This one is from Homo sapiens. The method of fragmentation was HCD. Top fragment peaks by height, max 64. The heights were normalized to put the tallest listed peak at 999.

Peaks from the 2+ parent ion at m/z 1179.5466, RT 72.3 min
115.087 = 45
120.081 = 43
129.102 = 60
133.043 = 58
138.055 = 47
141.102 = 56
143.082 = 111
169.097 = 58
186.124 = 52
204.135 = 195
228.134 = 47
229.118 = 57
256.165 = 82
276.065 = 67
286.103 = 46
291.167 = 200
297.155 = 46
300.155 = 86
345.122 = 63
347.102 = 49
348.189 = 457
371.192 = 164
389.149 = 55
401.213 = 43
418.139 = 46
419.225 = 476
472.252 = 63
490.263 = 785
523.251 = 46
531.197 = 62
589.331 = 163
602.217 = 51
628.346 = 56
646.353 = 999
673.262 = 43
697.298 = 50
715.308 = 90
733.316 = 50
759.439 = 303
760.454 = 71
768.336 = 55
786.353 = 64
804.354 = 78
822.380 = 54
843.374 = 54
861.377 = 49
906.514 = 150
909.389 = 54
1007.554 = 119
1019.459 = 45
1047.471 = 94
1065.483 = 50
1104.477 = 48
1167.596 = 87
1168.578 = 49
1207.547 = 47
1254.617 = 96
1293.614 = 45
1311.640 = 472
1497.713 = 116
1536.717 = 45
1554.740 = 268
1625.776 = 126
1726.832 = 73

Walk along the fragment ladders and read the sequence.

With m/z 1179.5466 and charge 2+, the precursor has a neutral mass of 2357.079 Da.

y fragments, read from the C-terminus, starting with one water and one proton (19.018):
y2 204.135: +185.117 = maybe G + K; order not shown
y3 291.167: +87.032 = S
y4 348.189: +57.022 = G
y5 419.225: +71.036 = A
y6 490.263: +71.038 = A
y7 589.331: +99.068 = V
y8 646.353: +57.022 = G
y9 759.439: +113.086 = L/I
y10 906.514: +147.075 = F
y11 1007.554: +101.040 = T
y13 1254.617: +247.063 = maybe C(+57.02) + S; order not shown
y14 1311.640: +57.023 = G
y15 1497.713: +186.073 = W
y16 1554.740: +57.027 = G
y17 1625.776: +71.036 = A
y18 1726.832: +101.056 = T
Intact peptide (MH+) less the final y ion: 631.25 = a gap, left open

b-ion series, N-terminus onward, starting at 1.007 (a proton):
b2 143.082: +142.075 = maybe A + A
b3 256.165: +113.083 = L/I
b4 371.192: +115.027 = D
b(n) 733.316: +362.124 = a gap, left open
b(n) 804.354: +71.038 = A
b(n) 861.377: +57.023 = G
b(n) 1104.477: +243.100 = maybe D + Q, or E + N, or G + W; order not shown

From b 371.192, y 1726.832 and the neutral mass: 261.07 = maybe C(+57.02) + T, or M(+15.99) + N; order not shown

These singly charged ions give only part of the sequence: [142.075]LD[261.07]TAGWG[247.063]TFLGVAAGS[185.117]. L stands for leucine or isoleucine, which have the same mass.

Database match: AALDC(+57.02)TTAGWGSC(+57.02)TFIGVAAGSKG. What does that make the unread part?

142.075 = AA (calculated 142.074)
261.07 = C(+57.02)T (calculated 261.078)
247.063 = SC(+57.02) (calculated 247.063)
185.117 = KG (calculated 185.116)
The whole peptide comes to 2357.078 Da, against 2357.079 measured.

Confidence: 99%
Peak annotations: a(2) (115.087) | imm F (120.081) | imm C(cam) (133.043) | b(2) (143.082) | y(2)-H2O (186.124) | y(2) (204.135) | int GVA (228.134) | int LD (229.118) | b(3) (256.165) | int DC(+57.02) (276.065) | y(3) (291.167) | int ALD (300.155) | y(4) (348.189) | b(4) (371.192) | int LDC(+57.02) (389.149) | y(5)-H2O (401.213) | y(5) (419.225) | y(6)-H2O (472.252) | y(6) (490.263) | y(7) (589.331) | y(8)-H2O (628.346) | y(8) (646.353) | b(7)-H2O (715.308) | b(7) (733.316) | y(9) (759.439) | b(8)-H2O (786.353) | b(8) (804.354) | b(9)-H2O (843.374) | b(9) (861.377) | y(10) (906.514) | y(11) (1007.554) | b(11) (1104.477) | y(13) (1254.617) | y(14) (1311.640) | y(15) (1497.713) | y(16)-H2O (1536.717) | y(16) (1554.740) | y(17) (1625.776) | y(18) (1726.832)